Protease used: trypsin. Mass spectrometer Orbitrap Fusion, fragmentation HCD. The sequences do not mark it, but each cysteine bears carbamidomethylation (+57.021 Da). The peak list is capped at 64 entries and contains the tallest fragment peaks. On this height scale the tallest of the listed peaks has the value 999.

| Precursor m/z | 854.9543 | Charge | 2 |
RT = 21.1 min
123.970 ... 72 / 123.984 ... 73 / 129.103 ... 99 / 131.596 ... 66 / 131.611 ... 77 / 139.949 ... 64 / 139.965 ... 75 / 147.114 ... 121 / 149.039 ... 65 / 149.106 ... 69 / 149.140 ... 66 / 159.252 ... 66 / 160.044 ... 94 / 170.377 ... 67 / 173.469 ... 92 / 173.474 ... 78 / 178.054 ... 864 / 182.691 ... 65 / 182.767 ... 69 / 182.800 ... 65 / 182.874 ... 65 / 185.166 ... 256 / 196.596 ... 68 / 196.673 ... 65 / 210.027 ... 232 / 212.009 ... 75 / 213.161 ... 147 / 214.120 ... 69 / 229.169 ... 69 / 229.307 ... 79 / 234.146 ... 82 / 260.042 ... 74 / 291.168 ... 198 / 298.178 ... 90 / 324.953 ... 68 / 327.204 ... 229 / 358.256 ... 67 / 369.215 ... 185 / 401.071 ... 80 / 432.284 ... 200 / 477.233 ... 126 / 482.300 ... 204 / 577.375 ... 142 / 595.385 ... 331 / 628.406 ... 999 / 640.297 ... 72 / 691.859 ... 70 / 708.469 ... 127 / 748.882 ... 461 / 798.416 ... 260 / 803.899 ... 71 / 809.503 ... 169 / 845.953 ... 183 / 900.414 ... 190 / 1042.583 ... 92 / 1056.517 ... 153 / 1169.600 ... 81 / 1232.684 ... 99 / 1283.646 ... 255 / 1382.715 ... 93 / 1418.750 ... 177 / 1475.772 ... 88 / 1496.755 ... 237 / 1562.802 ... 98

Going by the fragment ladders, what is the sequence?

Neutral precursor mass: 1707.894 Da, from m/z 854.9543 at charge 2+.

Series: y; read from: C-terminus; start: water plus a proton (19.018):
y1 147.114: +128.096 = K
y2 234.146: +87.032 = S
y3 291.168: +57.022 = G
y ion 477.233: +186.065 = a gap that may be W, or A + D, or E + G (this step gives no order)
y ion 640.297: +163.064 = Y
y ion 900.414: +260.117 = a gap that may be L/I + M(+15.99), or P + Y (this step gives no order)
y ion 1056.517: +156.103 = R
y ion 1169.600: +113.083 = L/I
y ion 1283.646: +114.046 = N
y ion 1382.715: +99.069 = V
y ion 1496.755: +114.040 = N
Remainder from the last y ion to MH+: 212.15 = a gap that may be L/I + V (this step gives no order)

b ions in order from the N-terminus, measured from a proton (1.007):
b2 213.161: +212.154 = a gap that may be L/I + V (this step gives no order)
b3 327.204: +114.043 = N
b ion 809.503: +482.299 = a stretch that the mass alone does not identify
b ion 1232.684: +423.181 = a stretch that the mass alone does not identify
b ion 1418.750: +186.066 = a gap that may be W, or A + D, or E + G (this step gives no order)
b ion 1475.772: +57.022 = G
b ion 1562.802: +87.030 = S
The last b ion falls 128.09 short of MH+ minus water, which corresponds to K

These singly charged ions give only part of the sequence: <gap 212.154>NVNLR<gap 260.117>Y<gap 186.066>GSK. Mass does not tell L from I, so L stands for either.

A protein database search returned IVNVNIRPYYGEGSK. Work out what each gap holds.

IV weighs 212.152, for the gap of 212.154.
PY weighs 260.116, for the gap of 260.117.
GE weighs 186.064, for the gap of 186.066.
The whole peptide comes to 1707.894 Da, against 1707.894 measured.

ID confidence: confident, 99%
Interpreted peaks: {"147.114": "y1", "234.146": "y2", "291.168": "y3", "477.233": "y5", "640.297": "y6", "900.414": "y8", "1056.517": "y9", "1169.600": "y10", "1283.646": "y11", "1382.715": "y12", "691.859": "y12++", "1496.755": "y13", "748.882": "y13++", "798.416": "y14++", "213.161": "b2", "327.204": "b3", "809.503": "b7", "1232.684": "b10", "1418.750": "b12", "1475.772": "b13", "1562.802": "b14", "129.103": "y1-H2O", "185.166": "a2", "845.953": "precursor-H2O++", "214.120": "int VN"}